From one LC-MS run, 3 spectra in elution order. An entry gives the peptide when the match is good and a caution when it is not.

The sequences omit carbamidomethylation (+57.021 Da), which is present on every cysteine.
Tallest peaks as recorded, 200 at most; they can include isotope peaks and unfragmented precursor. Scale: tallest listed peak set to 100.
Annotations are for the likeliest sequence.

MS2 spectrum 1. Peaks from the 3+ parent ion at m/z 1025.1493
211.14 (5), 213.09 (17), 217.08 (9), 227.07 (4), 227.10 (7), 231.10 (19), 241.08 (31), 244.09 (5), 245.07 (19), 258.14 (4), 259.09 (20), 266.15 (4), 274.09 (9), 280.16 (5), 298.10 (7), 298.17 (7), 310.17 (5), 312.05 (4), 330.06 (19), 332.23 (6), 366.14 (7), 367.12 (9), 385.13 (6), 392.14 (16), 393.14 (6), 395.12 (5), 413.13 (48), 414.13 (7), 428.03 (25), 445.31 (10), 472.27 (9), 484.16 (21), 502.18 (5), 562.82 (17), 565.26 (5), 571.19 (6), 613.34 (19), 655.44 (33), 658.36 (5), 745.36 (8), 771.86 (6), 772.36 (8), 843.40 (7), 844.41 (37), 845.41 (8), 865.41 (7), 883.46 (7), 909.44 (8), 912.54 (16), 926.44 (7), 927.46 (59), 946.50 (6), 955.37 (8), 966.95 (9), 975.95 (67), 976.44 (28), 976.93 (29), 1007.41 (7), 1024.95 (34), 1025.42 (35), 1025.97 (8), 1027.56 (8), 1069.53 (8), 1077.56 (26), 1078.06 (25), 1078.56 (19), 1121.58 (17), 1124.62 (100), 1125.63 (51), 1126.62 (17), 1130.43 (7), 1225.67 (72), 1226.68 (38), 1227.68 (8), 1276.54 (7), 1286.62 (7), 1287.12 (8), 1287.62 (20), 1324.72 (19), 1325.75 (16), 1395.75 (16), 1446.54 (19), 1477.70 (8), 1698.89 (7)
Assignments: 332.23 is y3 +GKK, 445.31 is y4 +L, 655.44 is y6 +PI, 912.54 is y8 +EQ, 1027.56 is y9 +D, 1124.62 is y10 +P, 562.82 is y10++, 1225.67 is y11 +T, 613.34 is y11++, 1324.72 is y12 +V, 1395.75 is y13 +A, 1698.89 is y16 +SSQ(deam), 1077.56 is y21++, 1286.62 is y25++, 259.09 is b2 +EE, 502.18 is b5 +GDA, 1130.43 is b11, 241.08 is b2-H2O, 298.10 is b3-H2O, 413.13 is b4-H2O, 484.16 is b5-H2O, 571.19 is b6-H2O, 231.10 is a2, 211.14 is int(PL), 213.09 is int(PD), 217.08 is int(SE), 227.07 is int(ED-H2O), 244.09 is int(GDA), 245.07 is int(ED), 280.16 is int(SPL-H2O), 298.17 is int(SPL), 414.13 is b4-H2O M+1, 1078.06 is y21++ M+1, 1078.56 is y21++ M+2, 1125.63 is y10 M+1, 1226.68 is y11 M+1, 1227.68 is y11 M+2, 1287.12 is y25++ M+1, 1287.62 is y25++ M+2
Best candidate: EEGDASEDSPLSSASSQ(deam)AVTPDEQPILGKK
Chance of being right: 0.80
Neutral mass: 3072.426 Da

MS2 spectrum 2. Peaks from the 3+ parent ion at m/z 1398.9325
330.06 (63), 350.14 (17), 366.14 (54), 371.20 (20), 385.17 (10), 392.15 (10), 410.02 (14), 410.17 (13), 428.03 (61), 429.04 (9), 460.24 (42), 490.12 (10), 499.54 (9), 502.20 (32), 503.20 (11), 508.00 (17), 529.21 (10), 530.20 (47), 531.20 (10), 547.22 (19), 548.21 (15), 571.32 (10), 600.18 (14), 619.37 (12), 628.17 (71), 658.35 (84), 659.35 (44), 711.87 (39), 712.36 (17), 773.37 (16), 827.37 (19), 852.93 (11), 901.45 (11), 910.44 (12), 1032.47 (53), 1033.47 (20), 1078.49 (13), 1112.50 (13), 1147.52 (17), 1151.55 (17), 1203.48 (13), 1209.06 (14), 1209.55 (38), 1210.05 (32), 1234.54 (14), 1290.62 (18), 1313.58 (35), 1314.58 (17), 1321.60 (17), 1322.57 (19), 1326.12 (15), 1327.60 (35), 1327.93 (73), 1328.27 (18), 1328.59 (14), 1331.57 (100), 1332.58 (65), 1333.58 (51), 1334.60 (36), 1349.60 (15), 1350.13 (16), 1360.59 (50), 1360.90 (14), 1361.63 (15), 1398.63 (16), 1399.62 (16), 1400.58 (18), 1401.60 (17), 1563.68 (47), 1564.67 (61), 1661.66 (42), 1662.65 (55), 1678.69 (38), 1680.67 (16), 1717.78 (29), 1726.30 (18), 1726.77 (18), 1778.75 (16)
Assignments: 371.20 is y3 +SHK, 571.32 is y5 +SL, 658.35 is y6 +S, 773.37 is y7 +D, 901.45 is y8 +Q, 1032.47 is y9 +M, 1147.52 is y10 +D, 1234.54 is y11 +S, 1331.57 is y12 +P, 1661.66 is y14 +YS(ph), 1726.30 is y32++, 910.44 is b17++, 1209.06 is b23++, 1313.58 is y12-H2O, 1563.68 is y14-H3PO4, 1678.69 is y15-H3PO4, 1717.78 is y32-NH3++, 410.17 is b4-H3PO4, 490.12 is b4-H2O, 547.22 is b5-H3PO4, 628.17 is b5-NH3, 1321.60 is b13-H2O, 1322.57 is b13-NH3, 659.35 is y6 M+1, 1033.47 is y9 M+1, 1314.58 is y12-H2O M+1, 1332.58 is y12 M+1, 1333.58 is y12 M+2, 1334.60 is y12 M+3, 1662.65 is y14 M+1
Best candidate: QS(ph)PDHPTVGAGVLHITENGPTEVDYS(ph)PSDMQDSSLSHK selected as M+2
Chance of being right: 0.80
Neutral mass: 4193.776 Da (M+2 peak)

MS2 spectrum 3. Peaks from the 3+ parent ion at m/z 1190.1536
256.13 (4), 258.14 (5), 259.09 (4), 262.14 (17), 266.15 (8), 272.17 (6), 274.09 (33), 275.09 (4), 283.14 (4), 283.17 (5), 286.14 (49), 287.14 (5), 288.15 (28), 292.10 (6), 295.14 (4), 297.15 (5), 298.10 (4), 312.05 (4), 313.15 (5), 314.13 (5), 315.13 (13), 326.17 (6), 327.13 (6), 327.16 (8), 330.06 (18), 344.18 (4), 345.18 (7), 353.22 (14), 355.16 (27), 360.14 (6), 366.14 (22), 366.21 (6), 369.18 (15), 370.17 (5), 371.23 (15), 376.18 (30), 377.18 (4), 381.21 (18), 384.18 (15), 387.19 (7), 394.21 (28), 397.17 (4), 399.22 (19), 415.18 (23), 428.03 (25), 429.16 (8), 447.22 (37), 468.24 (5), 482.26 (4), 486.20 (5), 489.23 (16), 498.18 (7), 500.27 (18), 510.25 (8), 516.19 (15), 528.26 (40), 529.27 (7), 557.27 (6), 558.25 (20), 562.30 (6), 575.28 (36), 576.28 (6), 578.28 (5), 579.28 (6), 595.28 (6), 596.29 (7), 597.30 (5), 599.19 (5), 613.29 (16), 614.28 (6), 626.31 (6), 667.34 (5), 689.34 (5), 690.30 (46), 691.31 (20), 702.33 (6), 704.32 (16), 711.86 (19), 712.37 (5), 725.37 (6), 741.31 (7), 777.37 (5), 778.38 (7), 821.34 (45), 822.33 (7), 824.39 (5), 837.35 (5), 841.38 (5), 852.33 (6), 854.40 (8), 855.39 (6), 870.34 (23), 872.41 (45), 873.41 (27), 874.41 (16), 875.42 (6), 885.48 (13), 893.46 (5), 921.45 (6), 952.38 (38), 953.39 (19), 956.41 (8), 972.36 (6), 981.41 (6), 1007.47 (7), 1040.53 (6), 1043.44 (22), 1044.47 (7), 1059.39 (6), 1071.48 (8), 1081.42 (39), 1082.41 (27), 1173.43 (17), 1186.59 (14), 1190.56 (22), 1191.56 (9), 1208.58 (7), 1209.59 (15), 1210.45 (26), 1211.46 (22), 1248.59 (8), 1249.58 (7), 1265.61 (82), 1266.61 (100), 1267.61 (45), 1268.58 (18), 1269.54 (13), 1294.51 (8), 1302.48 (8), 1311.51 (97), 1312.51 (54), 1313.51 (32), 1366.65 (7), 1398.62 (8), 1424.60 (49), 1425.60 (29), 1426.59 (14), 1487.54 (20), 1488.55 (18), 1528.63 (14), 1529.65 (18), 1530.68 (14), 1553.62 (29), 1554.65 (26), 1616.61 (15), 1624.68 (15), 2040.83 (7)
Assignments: 262.14 is y2 +DK, 376.18 is y3 +N, 447.22 is y4 +A, 575.28 is y5 +Q, 690.30 is y6 +D, 821.34 is y7 +M, 952.38 is y8 +M, 1081.42 is y9 +E, 1210.45 is y10 +E, 1311.51 is y11 +T, 1424.60 is y12 +I, 1553.62 is y13 +E, 1624.68 is y14 +A, 286.14 is b3 +EGV, 399.22 is b4 +I, 528.26 is b5 +E, 841.38 is b8 +PDT, 956.41 is b9 +D, 1043.44 is b10 +S, 1528.63 is b14, 557.27 is y5-H2O, 558.25 is y5-NH3, 381.21 is b4-H2O, 510.25 is b5-H2O, 258.14 is a3, 371.23 is a4, 500.27 is a5, 259.09 is int(EE), 295.14 is int(SPQ-H2O), 313.15 is int(SPQ), 314.13 is int(PDT), 315.13 is int(ENA), 326.17 is int(EIT-H2O), 344.18 is int(EIT), 355.16 is int(PQE), 360.14 is int(TEE), 429.16 is int(PDTD), 486.20 is int(PQEM), 516.19 is int(PDTDS), 287.14 is b3 M+1, 377.18 is y3 M+1, 529.27 is b5 M+1, 576.28 is y5 M+1, 691.31 is y6 M+1, 953.39 is y8 M+1, 1312.51 is y11 M+1, 1313.51 is y11 M+2, 1425.60 is y12 M+1, 1426.59 is y12 M+2
Best candidate: EGVIEPDTDSPQEMGDENAEITEEMMDQANDK selected as M+1
Chance of being right: 0.65
Alternative assignments: EGVIEPDTDSPQEMGDEN(deam)AEITEEMMDQANDK, probability 0.20; EGVIEPDTDSPQ(deam)EMGDENAEITEEMMDQANDK, probability 0.15
Either deamidation, or the instrument picked a heavier isotope.
Neutral mass: 3567.439 Da (M+1 peak)

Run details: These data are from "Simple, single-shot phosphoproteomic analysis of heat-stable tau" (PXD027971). Species listed for the study: Macaca mulatta and Rattus norvegicus. The study develops an antibody-free, single-shot LC-MS/MS method to profile phosphorylation across the whole heat-stable tau protein, first in young versus aged rat frontal cortex and then in rhesus macaque prefrontal cortex. Macaques of different ages, young (<18 years) and aged (>18 years), including an aged animal with known low tau phosphorylation, were analysed. Each sample was run as total lysate and after TiO2 phosphopeptide enrichment, using either DTT or TCEP reduction. Sample conditions: material: dorsolateral prefrontal cortex; time: 28.6 years of age; age group: aged; extract: heat-stable fraction, TiO2 phosphopeptide enrichment. Proteins were proteolysed with trypsin. Mass spectrometer: Q Exactive.